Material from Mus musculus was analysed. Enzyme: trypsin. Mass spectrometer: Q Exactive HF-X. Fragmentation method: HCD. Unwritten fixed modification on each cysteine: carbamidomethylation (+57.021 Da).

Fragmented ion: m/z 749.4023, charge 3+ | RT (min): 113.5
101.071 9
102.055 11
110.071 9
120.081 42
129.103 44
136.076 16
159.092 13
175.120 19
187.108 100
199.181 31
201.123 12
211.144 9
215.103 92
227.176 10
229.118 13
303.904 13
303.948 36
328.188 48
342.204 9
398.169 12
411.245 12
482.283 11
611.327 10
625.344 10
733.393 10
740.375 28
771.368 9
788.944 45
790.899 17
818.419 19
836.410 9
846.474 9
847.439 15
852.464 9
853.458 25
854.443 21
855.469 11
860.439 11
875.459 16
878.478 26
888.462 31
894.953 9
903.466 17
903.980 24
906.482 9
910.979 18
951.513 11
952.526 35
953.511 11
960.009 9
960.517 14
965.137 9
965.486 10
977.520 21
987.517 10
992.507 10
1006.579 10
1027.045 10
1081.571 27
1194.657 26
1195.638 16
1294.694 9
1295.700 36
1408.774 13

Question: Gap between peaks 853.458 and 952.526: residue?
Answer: gap=99.068; residue=valine (V); residue mass=99.068

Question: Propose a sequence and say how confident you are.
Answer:
- DVILDNPALTLEVLEQ[Deamidated]AHVR [0.99]

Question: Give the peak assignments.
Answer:
y(1): 175.120
y(3): 411.245
y(4): 482.283
y(5): 611.327
y(6): 740.375
y(7): 853.458
y(8): 952.526
y(9): 1081.571
y(10): 1194.657
y(11): 1295.700
y(12): 1408.774
y(14)²⁺: 788.944
y(16)²⁺: 903.466
y(17)²⁺: 960.009
b(2): 215.103
b(3): 328.188
b(9): 951.513
b(12): 1294.694
y(7)-NH3: 836.410
y(16)-NH3²⁺: 894.953
a(2): 187.108
internal IL-CO: 199.181
internal LD-CO: 201.123
internal IL: 227.176
internal LD: 229.118
internal ILD: 342.204
internal DNPA: 398.169
immonium E: 102.055
immonium H: 110.071
y(17)²⁺ M+1: 960.517

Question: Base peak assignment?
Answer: The peak at m/z 187.108 belongs to a(2), i.e. the first 2 residues (DV), charge 1+, minus CO.

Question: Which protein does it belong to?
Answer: Protein-glutamine gamma-glutamyltransferase E (Tgm3, Q08189), residues 589 to 608.

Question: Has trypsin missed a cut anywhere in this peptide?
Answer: It has none.